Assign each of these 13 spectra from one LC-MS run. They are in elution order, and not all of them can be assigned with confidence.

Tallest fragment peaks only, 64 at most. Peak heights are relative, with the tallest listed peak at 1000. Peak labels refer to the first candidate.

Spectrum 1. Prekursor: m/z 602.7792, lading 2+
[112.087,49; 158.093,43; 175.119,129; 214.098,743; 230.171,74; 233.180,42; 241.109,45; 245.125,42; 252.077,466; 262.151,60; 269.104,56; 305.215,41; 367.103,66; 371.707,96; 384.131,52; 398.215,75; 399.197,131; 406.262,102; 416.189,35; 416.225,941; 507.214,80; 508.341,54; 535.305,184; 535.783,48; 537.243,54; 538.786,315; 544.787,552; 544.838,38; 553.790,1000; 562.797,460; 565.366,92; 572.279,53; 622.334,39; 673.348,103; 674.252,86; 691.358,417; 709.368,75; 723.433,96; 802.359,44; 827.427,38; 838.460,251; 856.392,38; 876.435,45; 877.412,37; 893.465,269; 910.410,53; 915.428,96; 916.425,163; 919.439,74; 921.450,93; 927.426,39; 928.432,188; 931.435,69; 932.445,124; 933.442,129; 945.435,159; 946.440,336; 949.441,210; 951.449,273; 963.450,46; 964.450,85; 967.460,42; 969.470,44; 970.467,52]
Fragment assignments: [(175.119, "y1+ +R"), (262.151, "y2+ +S"), (416.225, "y4+ +PG"), (406.262, "b1+ +(+304.21)-T"), (535.305, "b2+ +E"), (622.334, "b3+ +S"), (158.093, "y1-NH3+"), (245.125, "y2-NH3+"), (398.215, "y4-H2O+"), (399.197, "y4-NH3+"), (572.279, "y6-H3PO4+"), (691.358, "b4-H3PO4+"), (553.790, "precursor-H3PO4++"), (112.087, "immonium R-NH3"), (305.215, "intact tag")]
First choice: (+304.21)-TESS(+79.97)PGSR, probability 98%
Protein: ETS translocation variant 3 (ETV3, P41162)

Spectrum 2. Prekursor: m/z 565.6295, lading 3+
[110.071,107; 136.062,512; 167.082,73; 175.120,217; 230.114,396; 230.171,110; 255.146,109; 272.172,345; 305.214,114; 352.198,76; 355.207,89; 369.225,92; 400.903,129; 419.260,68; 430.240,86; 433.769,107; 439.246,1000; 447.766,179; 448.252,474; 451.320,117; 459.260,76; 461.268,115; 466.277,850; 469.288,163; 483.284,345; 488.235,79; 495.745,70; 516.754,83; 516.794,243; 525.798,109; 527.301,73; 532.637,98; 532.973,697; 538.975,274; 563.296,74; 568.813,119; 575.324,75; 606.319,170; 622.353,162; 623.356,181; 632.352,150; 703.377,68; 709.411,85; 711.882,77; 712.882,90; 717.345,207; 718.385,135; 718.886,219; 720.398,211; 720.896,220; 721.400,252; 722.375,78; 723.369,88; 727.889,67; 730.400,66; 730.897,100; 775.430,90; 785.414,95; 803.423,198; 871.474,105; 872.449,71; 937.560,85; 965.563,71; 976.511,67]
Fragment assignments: [(175.120, "y1+ +R"), (272.172, "y2+ +P"), (369.225, "y3+ +P"), (466.277, "y4+ +P"), (447.766, "b6++"), (965.563, "b7+ +A"), (483.284, "b7++"), (255.146, "y2-NH3+"), (352.198, "y3-NH3+"), (632.352, "y6-H3PO4+"), (871.474, "y9-H3PO4+"), (709.411, "b4-NH3+"), (355.207, "b4-NH3++"), (937.560, "a7+"), (532.973, "precursor-H3PO4+++"), (110.071, "immonium H"), (305.214, "intact tag")]
First choice: (+304.21)-RHGAPAAPS(+79.97)PPPR, probability 90%
Protein: TBC1 domain family member 10B (TBC1D10B, Q4KMP7)

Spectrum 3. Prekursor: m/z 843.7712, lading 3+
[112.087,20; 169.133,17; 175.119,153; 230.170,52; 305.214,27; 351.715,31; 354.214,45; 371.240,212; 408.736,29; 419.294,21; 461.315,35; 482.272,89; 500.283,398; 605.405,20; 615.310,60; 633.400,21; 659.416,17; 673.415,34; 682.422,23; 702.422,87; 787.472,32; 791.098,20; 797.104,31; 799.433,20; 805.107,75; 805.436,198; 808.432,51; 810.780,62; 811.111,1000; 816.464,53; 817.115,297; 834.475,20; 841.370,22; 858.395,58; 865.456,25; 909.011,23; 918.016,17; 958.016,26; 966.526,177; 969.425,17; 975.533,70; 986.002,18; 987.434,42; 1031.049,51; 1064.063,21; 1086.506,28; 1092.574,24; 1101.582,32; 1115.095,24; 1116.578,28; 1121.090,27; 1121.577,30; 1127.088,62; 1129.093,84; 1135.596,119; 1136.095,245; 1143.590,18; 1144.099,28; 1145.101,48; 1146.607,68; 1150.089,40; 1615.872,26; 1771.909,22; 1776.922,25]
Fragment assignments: [(175.119, "y1+ +R"), (371.240, "y3+ +PV"), (500.283, "y4+ +E"), (615.310, "y5+ +D"), (858.395, "y7+ +NE"), (987.434, "y8+ +E"), (1086.506, "y9+ +V"), (1615.872, "y11+ +PK(+304.21)"), (808.432, "y11++"), (865.456, "y12++ +N"), (461.315, "b1+ +(+304.21)-R"), (633.400, "b3+ +TA"), (354.214, "y3-NH3+"), (482.272, "y4-H2O+"), (841.370, "y7-NH3+"), (969.425, "y8-H2O+"), (799.433, "y11-H2O++"), (986.002, "y15-H3PO4++"), (702.422, "b4-H3PO4+"), (351.715, "b4-H3PO4++"), (816.464, "b5-H3PO4+"), (408.736, "b5-H3PO4++"), (673.415, "b7-H3PO4++"), (787.472, "b9-H3PO4++"), (909.011, "b11-H3PO4++"), (966.526, "b12-H3PO4++"), (1031.049, "b13-H3PO4++"), (605.405, "a3+"), (811.111, "precursor-H3PO4+++"), (112.087, "immonium R-NH3"), (305.214, "intact tag")]
First choice: (+304.21)-RTAS(+79.97)NPK(+304.21)VENEDEPVR, probability 95%
Protein: Isoform 2 of Phosphatidylinositol 4-kinase beta (PI4KB, Q9UBF8-2)

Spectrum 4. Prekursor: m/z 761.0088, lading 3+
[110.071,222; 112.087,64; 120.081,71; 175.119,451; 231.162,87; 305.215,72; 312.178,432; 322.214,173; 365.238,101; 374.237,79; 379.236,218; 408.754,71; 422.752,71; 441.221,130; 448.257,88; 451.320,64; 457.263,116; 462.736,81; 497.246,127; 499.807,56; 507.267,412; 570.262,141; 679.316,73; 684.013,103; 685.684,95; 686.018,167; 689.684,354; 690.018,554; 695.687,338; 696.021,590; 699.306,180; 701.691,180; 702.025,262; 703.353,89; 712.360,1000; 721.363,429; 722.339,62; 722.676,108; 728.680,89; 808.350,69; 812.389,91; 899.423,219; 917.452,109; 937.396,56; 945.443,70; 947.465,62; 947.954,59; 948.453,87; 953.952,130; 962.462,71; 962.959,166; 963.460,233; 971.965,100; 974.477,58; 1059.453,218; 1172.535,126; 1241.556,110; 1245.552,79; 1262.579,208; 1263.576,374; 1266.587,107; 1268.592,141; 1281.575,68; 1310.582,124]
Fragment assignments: [(175.119, "y1+ +R"), (312.178, "y2+ +H"), (441.221, "y3+ +E"), (570.262, "y4+ +E"), (699.306, "y5+ +E"), (812.389, "y6+ +I"), (899.423, "y7+ +S"), (1059.453, "y8+ +C(+57.02)"), (1172.535, "y9+ +L"), (231.162, "b1++ +(+304.21)-R"), (1241.556, "y10-H3PO4+"), (322.214, "b3-H3PO4++"), (379.236, "b4-H3PO4++"), (422.752, "b5-H3PO4++"), (462.736, "b5-H2O++"), (110.071, "immonium H"), (112.087, "immonium R-NH3"), (305.215, "intact tag")]
First choice: (+304.21)-RLS(+79.97)NSS(+79.97)LC(+57.02)SIEEEHR, probability 80%; (+304.21)-RLS(+79.97)NS(+79.97)SLC(+57.02)SIEEEHR, probability 15%
The doubt is over which residue is modified.
Protein: Ral GTPase-activating protein subunit alpha-2 (RALGAPA2, Q2PPJ7)

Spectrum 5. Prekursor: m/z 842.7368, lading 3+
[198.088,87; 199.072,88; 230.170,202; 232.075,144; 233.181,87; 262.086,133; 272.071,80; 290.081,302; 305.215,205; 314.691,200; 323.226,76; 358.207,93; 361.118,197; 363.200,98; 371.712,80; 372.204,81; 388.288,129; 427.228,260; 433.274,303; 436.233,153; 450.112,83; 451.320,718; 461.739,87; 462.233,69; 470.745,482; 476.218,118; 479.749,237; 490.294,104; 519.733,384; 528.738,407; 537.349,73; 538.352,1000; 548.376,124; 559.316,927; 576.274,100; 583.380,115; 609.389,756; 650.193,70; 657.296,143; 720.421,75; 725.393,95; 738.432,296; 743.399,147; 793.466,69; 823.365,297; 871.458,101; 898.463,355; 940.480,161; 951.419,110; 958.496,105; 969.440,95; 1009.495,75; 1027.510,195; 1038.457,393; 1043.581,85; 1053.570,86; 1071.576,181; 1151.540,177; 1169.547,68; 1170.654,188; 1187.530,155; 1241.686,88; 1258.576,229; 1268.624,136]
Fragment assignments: [(451.320, "y1+ +K(+304.21)"), (538.352, "y2+ +S"), (609.389, "y3+ +A"), (738.432, "y4+ +E"), (898.463, "y5+ +C(+57.02)"), (1027.510, "y6+ +E"), (1187.530, "y7+ +C(+57.02)"), (1258.576, "y8+ +A"), (433.274, "b1+ +(+304.21)-Q"), (490.294, "b2+ +G"), (657.296, "b3+ +S(+79.97)"), (969.440, "b6+ +PSQ"), (1169.547, "b8+ +SL"), (1268.624, "b9+ +V"), (720.421, "y4-H2O+"), (1009.495, "y6-H2O+"), (559.316, "b3-H3PO4+"), (743.399, "b5-H3PO4+"), (823.365, "b5-H2O+"), (871.458, "b6-H3PO4+"), (951.419, "b6-H2O+"), (958.496, "b7-H3PO4+"), (1038.457, "b7-H2O+"), (1071.576, "b8-H3PO4+"), (1151.540, "b8-H2O+"), (1170.654, "b9-H3PO4+"), (1241.686, "b10-H3PO4+"), (232.075, "int(AC(+57.02))"), (262.086, "int(C(+57.02)E-CO)"), (272.071, "int(C(+57.02)E-H2O)"), (290.081, "int(C(+57.02)E)"), (361.118, "int(AC(+57.02)E)"), (450.112, "int(C(+57.02)EC(+57.02))"), (305.215, "intact tag")]
First choice: (+304.21)-QGS(+79.97)PSQSLVAC(+57.02)EC(+57.02)EASK(+304.21), probability 99%
Protein: C2 domain-containing protein 3 (C2CD3, Q4AC94)

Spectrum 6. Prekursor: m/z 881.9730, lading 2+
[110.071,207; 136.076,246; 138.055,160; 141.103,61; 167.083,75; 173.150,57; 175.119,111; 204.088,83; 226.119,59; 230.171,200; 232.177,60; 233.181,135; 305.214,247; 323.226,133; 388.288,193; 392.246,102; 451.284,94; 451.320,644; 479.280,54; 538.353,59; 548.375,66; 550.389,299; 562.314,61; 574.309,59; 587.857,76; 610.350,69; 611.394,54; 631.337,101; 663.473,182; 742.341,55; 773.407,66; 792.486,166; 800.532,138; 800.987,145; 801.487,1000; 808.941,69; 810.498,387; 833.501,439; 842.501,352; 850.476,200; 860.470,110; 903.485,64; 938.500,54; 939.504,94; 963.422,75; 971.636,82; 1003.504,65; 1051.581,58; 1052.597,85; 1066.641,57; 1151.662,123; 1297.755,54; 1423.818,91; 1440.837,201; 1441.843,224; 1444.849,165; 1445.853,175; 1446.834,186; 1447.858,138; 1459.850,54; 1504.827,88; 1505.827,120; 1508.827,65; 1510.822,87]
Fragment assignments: [(451.320, "y1+ +K(+304.21)"), (550.389, "y2+ +V"), (663.473, "y3+ +L"), (800.532, "y4+ +H"), (392.246, "b1+ +(+304.21)-S"), (479.280, "b2+ +S"), (963.422, "b6+"), (562.314, "b3-CH4SO+"), (451.284, "a2+"), (110.071, "immonium H"), (305.214, "intact tag")]
First choice: (+304.21)-SSM(+15.99)S(+79.97)GLHLVK(+304.21), probability 90%; (+304.21)-SS(+79.97)M(+15.99)SGLHLVK(+304.21), probability 5%
The doubt is over which residue is modified.
Protein: Acetyl-CoA carboxylase 1 (ACACA, Q13085)

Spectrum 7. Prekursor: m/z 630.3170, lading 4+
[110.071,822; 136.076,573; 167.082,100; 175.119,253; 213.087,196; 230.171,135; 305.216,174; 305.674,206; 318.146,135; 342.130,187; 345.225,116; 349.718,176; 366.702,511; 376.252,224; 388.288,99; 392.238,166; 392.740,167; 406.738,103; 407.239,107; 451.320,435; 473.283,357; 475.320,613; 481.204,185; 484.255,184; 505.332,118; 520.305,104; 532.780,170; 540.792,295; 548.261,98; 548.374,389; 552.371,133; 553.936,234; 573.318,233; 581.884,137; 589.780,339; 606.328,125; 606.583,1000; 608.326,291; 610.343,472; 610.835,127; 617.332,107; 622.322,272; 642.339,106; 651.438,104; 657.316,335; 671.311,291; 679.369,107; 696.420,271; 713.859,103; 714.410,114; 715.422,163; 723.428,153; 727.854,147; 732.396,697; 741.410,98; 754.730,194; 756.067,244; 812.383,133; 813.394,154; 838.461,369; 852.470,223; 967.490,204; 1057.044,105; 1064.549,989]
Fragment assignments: [(175.119, "y1+ +R"), (345.225, "y3+ +VA"), (473.283, "y4+ +Q"), (610.343, "y5+ +H"), (305.674, "y5++"), (723.428, "y6+ +L"), (852.470, "y7+ +E"), (967.490, "y8+ +D"), (484.255, "y8++"), (1064.549, "y9+ +P"), (532.780, "y9++"), (589.780, "b8++"), (671.311, "b9++ +Y"), (727.854, "b10++ +I"), (732.396, "b4-H3PO4+"), (366.702, "b4-H3PO4++"), (540.792, "b8-H3PO4++"), (622.322, "b9-H3PO4++"), (213.087, "int(PD)"), (318.146, "int(PGY)"), (342.130, "int(PDE)"), (110.071, "immonium H"), (136.076, "immonium Y"), (305.216, "intact tag")]
First choice: (+304.21)-DRSS(+79.97)PPPGYIPDELHQVAR, probability 85%; (+304.21)-DRS(+79.97)SPPPGYIPDELHQVAR, probability 15%
The doubt is over which residue is modified.
Protein: Mitogen-activated protein kinase kinase kinase 2 (MAP3K2, Q9Y2U5)

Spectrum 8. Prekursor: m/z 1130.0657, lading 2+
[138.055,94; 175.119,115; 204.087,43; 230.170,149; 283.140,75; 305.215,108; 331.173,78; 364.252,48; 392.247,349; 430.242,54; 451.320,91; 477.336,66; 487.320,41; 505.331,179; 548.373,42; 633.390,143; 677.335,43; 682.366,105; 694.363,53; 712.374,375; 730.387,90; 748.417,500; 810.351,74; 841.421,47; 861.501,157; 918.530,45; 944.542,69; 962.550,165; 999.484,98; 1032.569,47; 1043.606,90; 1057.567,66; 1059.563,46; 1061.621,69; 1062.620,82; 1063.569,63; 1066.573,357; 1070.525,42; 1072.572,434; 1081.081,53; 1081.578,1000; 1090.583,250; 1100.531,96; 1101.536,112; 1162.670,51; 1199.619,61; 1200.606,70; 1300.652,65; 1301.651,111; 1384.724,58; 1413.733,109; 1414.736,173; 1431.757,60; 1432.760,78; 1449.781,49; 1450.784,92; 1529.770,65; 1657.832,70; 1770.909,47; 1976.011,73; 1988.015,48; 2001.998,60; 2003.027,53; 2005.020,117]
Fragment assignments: [(175.119, "y1+ +R"), (810.351, "y7+"), (392.247, "b1+ +(+304.21)-S"), (505.331, "b2+ +I"), (633.390, "b3+ +Q"), (748.417, "b4+ +D"), (861.501, "b5+ +L"), (962.550, "b6+ +T"), (1061.621, "b7+ +V"), (1162.670, "b8+ +T"), (1449.781, "b11+ +GTE"), (331.173, "y3-H3PO4+"), (430.242, "y4-H3PO4+"), (712.374, "y7-H3PO4+"), (841.421, "y8-H3PO4+"), (999.484, "y10-H3PO4+"), (1100.531, "y11-H3PO4+"), (1300.652, "y13-H3PO4+"), (1413.733, "y14-H3PO4+"), (487.320, "b2-H2O+"), (944.542, "b6-H2O+"), (1043.606, "b7-H2O+"), (1431.757, "b11-H2O+"), (1432.760, "b11-NH3+"), (364.252, "a1+"), (477.336, "a2+"), (1081.081, "precursor-H3PO4++"), (283.140, "int(PGQ)"), (305.215, "intact tag"), (1062.620, "b7+ 13C"), (1101.536, "y11-H3PO4+ 13C"), (1414.736, "y14-H3PO4+ 13C")]
First choice: (+304.21)-SIQDLTVTGTEPGQVSS(+79.97)R, probability 90%; (+304.21)-SIQDLTVTGTEPGQVS(+79.97)SR, probability 5%
The doubt is over which residue is modified.
Protein: Mitogen-activated protein kinase kinase kinase 7 (MAP3K7, O43318)

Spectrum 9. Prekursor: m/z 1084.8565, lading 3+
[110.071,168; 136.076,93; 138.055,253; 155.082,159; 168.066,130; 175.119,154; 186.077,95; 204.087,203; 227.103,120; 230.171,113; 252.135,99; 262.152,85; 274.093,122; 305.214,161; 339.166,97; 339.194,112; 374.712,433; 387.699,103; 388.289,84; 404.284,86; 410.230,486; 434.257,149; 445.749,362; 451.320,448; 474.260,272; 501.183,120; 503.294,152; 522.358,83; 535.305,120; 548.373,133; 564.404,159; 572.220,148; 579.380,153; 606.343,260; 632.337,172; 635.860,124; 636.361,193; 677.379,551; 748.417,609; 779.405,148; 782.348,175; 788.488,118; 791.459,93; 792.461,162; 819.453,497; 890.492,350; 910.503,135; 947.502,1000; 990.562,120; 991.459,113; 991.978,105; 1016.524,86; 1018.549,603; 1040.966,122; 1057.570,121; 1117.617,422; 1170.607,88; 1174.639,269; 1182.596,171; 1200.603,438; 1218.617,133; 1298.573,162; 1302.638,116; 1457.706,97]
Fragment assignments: [(451.320, "y1+ +K(+304.21)"), (522.358, "y2+ +A"), (579.380, "y3+ +G"), (635.860, "y10++"), (404.284, "b1+ +(+304.21)-V"), (788.488, "b5+"), (110.071, "immonium H"), (305.214, "intact tag"), (636.361, "y10++ 13C")]
First choice: (+304.21)-VAELALS(+79.97)LS(+79.97)STSDDEPPSSVSHGAK(+304.21), probability 25%; (+304.21)-VAELALS(+79.97)LSS(+79.97)TSDDEPPSSVSHGAK(+304.21), probability 25%; (+304.21)-VAELALS(+79.97)LSSTS(+79.97)DDEPPSSVSHGAK(+304.21), probability 20%; (+304.21)-VAELALS(+79.97)LSST(+79.97)SDDEPPSSVSHGAK(+304.21), probability 10%
The doubt is over which residue is modified.

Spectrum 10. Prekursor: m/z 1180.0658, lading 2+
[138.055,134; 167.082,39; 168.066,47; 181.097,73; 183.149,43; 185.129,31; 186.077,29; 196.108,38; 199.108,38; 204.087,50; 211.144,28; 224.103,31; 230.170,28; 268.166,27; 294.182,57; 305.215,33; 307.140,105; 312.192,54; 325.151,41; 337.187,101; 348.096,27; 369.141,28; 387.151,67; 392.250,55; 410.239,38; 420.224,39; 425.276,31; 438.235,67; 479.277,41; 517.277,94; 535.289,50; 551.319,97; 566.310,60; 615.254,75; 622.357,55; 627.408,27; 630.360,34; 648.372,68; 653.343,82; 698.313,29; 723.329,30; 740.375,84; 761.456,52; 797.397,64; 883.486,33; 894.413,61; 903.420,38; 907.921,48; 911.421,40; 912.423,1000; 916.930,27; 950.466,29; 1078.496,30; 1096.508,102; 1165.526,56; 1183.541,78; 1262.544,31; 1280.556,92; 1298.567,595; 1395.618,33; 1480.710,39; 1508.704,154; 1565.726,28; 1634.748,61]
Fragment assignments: [(627.408, "y6+"), (392.250, "b1+ +(+304.21)-S"), (479.277, "b2+ +S"), (566.310, "b3+ +S"), (653.343, "b4+ +S"), (740.375, "b5+ +S"), (797.397, "b6+ +G"), (912.423, "b7+ +D"), (1096.508, "b9+ +PS"), (1183.541, "b10+ +S"), (1298.567, "b11+ +D"), (1395.618, "b12+ +P"), (1508.704, "b13+ +L"), (1565.726, "b14+ +G"), (185.129, "y2-H2O+"), (894.413, "b7-H2O+"), (1078.496, "b9-H2O+"), (1165.526, "b10-H2O+"), (1280.556, "b11-H2O+"), (1634.748, "b15-H3PO4+"), (1480.710, "a13+"), (181.097, "int(PT-H2O)"), (183.149, "int(PL-CO)"), (199.108, "int(PT)"), (211.144, "int(PL)"), (268.166, "int(PLG)"), (294.182, "int(PTL-H2O)"), (312.192, "int(PTL)"), (387.151, "int(DPSS)"), (425.276, "int(PTLL)"), (305.215, "intact tag")]
First choice: (+304.21)-SSSSSGDPSSDPLGS(+79.97)PTLLAL, probability 99%
Protein: Fos-related antigen 1 (FOSL1, P15407)

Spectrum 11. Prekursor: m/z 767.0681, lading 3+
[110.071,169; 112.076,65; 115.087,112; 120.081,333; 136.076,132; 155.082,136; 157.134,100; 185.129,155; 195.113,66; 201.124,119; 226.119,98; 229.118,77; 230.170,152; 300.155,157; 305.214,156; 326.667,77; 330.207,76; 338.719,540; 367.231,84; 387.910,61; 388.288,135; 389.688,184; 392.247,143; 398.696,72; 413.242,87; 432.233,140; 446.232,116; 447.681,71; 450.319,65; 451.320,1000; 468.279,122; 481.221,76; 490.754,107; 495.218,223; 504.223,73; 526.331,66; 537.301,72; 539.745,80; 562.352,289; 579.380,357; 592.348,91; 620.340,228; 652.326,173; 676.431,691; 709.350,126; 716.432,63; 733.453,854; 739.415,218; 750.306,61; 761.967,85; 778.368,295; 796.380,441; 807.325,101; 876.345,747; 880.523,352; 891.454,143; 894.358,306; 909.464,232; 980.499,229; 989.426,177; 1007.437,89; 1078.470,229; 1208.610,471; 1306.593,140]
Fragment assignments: [(451.320, "y1+ +K(+304.21)"), (579.380, "y2+ +Q"), (676.431, "y3+ +P"), (338.719, "y3++"), (733.453, "y4+ +G"), (367.231, "y4++"), (880.523, "y5+ +F"), (468.279, "b1+ +(+304.21)-Y"), (750.306, "b3+ +S(+79.97)D"), (807.325, "b4+ +G"), (894.358, "b5+ +S"), (1007.437, "b6+ +I"), (1078.470, "b7+ +A"), (1306.593, "b9+ +LD"), (562.352, "y2-NH3+"), (330.207, "y3-NH3++"), (716.432, "y4-NH3+"), (537.301, "b2-H3PO4+"), (652.326, "b3-H3PO4+"), (709.350, "b4-H3PO4+"), (796.380, "b5-H3PO4+"), (876.345, "b5-H2O+"), (909.464, "b6-H3PO4+"), (989.426, "b6-H2O+"), (980.499, "b7-H3PO4+"), (1208.610, "b9-H3PO4+"), (155.082, "int(GP)"), (157.134, "int(IA-CO)"), (185.129, "int(IA)"), (201.124, "int(SI)"), (226.119, "int(PQ)"), (229.118, "int(LD)"), (300.155, "int(ALD)"), (413.242, "int(IALD)"), (120.081, "immonium F"), (136.076, "immonium Y"), (305.214, "intact tag")]
First choice: (+304.21)-YS(+79.97)DGSIALDIFGPQK(+304.21), probability 99%
Protein: Tyrosine-protein phosphatase non-receptor type 13 (PTPN13, Q12923)

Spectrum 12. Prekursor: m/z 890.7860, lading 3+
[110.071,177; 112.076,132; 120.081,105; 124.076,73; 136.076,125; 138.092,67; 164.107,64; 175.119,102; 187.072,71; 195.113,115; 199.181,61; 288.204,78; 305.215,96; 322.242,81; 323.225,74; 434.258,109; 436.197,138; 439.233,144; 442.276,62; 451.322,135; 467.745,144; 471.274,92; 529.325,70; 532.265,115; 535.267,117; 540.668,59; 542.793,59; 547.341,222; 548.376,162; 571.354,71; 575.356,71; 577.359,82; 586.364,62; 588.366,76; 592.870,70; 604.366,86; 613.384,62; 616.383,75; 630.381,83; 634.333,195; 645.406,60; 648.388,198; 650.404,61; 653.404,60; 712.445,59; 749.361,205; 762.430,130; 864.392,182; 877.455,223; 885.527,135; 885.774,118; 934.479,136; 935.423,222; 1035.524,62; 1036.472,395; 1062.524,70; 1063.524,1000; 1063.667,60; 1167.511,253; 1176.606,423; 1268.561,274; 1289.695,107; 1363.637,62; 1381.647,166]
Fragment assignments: [(175.119, "y1+ +R"), (436.197, "y3+ +C(+57.02)T"), (535.267, "y4+ +V"), (634.333, "y5+ +V"), (749.361, "y6+ +D"), (864.392, "y7+ +D"), (935.423, "y8+ +A"), (1036.472, "y9+ +T"), (1167.511, "y10+ +M"), (1268.561, "y11+ +T"), (1381.647, "y12+ +L"), (434.258, "b1+ +(+304.21)-E"), (547.341, "b2+ +L"), (648.388, "b3+ +T"), (762.430, "b4+ +N"), (877.455, "b5+ +D"), (934.479, "b6+ +G"), (1063.524, "b7+ +E"), (1176.606, "b8+ +L"), (1289.695, "b9+ +I"), (1363.637, "y12-H2O+"), (529.325, "b2-H2O+"), (630.381, "b3-H2O+"), (1035.524, "a7+"), (187.072, "int(GE)"), (305.215, "intact tag")]
First choice: (+304.21)-ELTNDGELILTMTADDVVC(+57.02)TR, probability 99%
Protein: Cellular retinoic acid-binding protein 2 (CRABP2, P29373)

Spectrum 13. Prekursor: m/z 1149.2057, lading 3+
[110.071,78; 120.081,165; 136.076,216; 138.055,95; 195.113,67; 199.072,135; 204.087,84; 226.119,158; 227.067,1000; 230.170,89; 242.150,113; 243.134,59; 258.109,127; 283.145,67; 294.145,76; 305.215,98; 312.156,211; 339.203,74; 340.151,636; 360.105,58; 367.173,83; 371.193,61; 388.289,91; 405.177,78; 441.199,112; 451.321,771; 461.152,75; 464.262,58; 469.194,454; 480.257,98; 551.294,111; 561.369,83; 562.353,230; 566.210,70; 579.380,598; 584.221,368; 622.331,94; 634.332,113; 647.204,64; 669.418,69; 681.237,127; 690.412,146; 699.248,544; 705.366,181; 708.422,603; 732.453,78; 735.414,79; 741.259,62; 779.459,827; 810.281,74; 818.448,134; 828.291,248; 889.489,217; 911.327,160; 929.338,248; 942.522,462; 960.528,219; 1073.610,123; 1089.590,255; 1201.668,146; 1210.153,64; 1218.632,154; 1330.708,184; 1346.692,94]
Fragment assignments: [(451.321, "y1+ +K(+304.21)"), (579.380, "y2+ +Q"), (708.422, "y3+ +E"), (779.459, "y4+ +A"), (942.522, "y5+ +Y"), (1089.590, "y6+ +F"), (1218.632, "y7+ +E"), (1346.692, "y8+ +Q"), (1210.153, "y19++"), (561.369, "y2-H2O+"), (562.353, "y2-NH3+"), (690.412, "y3-H2O+"), (227.067, "b2-H3PO4+"), (340.151, "b3-H3PO4+"), (469.194, "b4-H3PO4+"), (584.221, "b5-H3PO4+"), (699.248, "b6-H3PO4+"), (828.291, "b7-H3PO4+"), (929.338, "b8-H3PO4+"), (226.119, "int(PQ)"), (242.150, "int(QL)"), (243.134, "int(LE)"), (258.109, "int(QE)"), (339.203, "int(PQL)"), (360.105, "int(EDD)"), (367.173, "int(SAHA)"), (371.193, "int(LQE)"), (405.177, "int(QEF)"), (461.152, "int(DDET)"), (634.332, "int(PQLSAH)"), (110.071, "immonium H"), (120.081, "immonium F"), (136.076, "immonium Y"), (305.215, "intact tag")]
First choice: (+42.01)-S(+79.97)DLEDDETPQLSAHALAALQEFYAEQK(+304.21), probability 99%
Protein: EEF1A lysine methyltransferase 1 (EEF1AKMT1, Q8WVE0)

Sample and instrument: Sample origin: Homo sapiens. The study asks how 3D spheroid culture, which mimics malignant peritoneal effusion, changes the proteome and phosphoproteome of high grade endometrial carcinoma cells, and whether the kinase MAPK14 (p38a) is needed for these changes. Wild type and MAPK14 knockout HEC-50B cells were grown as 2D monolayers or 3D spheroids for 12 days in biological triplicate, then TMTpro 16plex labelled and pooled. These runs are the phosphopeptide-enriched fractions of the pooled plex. The sample: strain: HEC-50B; material: cells; time: 12 days culture; extract: phosphopeptides (Fe-NTA enrichment); mixed conditions: wild type and MAPK14 knockout, 2D monolayer and 3D spheroid; fraction: 3. Peptides were produced with trypsin as the protease. The measurements used Orbitrap Exploris 480 as the mass spectrometer and HCD for fragmentation.